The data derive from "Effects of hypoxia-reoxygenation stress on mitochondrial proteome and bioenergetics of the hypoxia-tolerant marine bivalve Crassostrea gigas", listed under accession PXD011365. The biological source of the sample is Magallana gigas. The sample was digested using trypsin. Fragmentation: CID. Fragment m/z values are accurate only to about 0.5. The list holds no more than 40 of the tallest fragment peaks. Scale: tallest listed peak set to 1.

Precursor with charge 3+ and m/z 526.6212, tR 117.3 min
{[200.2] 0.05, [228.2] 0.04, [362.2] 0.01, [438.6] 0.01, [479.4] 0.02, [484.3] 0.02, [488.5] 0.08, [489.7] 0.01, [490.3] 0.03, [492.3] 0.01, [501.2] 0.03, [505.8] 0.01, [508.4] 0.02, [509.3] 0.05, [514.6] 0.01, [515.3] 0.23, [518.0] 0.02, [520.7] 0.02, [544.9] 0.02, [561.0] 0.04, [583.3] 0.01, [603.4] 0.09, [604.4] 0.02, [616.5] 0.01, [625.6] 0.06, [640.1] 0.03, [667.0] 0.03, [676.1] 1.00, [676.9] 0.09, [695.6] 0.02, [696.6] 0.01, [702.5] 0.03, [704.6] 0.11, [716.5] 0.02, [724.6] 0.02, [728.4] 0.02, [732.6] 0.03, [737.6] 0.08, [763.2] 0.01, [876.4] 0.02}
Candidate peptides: {"GIETFSQLVLQQSK": "99%"}
Modified residues: none | Elemental formula: C70H116N18O23 | Theoretical neutral mass: 1576.8461 Da | Precursor mass error: -2.7 ppm | Matched intensity: 19% | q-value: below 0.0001 | Neutral mass: 1576.842 Da | Residues the ladder does not order: G1-I2, T4-L8, Q11-K14
Peak assignments:
{[200.2] 0.05 ?, [228.2] 0.04 ?, [362.2] 0.01 ?, [438.6] 0.01 ?, [479.4] 0.02 b9-H2O^2+, [484.3] 0.02 ?, [488.5] 0.08 b9^2+, [489.7] 0.01 ?, [490.3] 0.03 y4, [492.3] 0.01 ?, [501.2] 0.03 ?, [505.8] 0.01 ?, [508.4] 0.02 ?, [509.3] 0.05 ?, [514.6] 0.01 ?, [515.3] 0.23 ?, [518.0] 0.02 ?, [520.7] 0.02 ?, [544.9] 0.02 ?, [561.0] 0.04 ?, [583.3] 0.01 ?, [603.4] 0.09 y5, [604.4] 0.02 y5 isotope, [616.5] 0.01 ?, [625.6] 0.06 ?, [640.1] 0.03 y11^2+, [667.0] 0.03 ?, [676.1] 1.00 ?, [676.9] 0.09 ?, [695.6] 0.02 y12-H2O^2+, [696.6] 0.01 ?, [702.5] 0.03 y6, [704.6] 0.11 y12^2+, [716.5] 0.02 ?, [724.6] 0.02 ?, [728.4] 0.02 ?, [732.6] 0.03 ?, [737.6] 0.08 ?, [763.2] 0.01 ?, [876.4] 0.02 b8}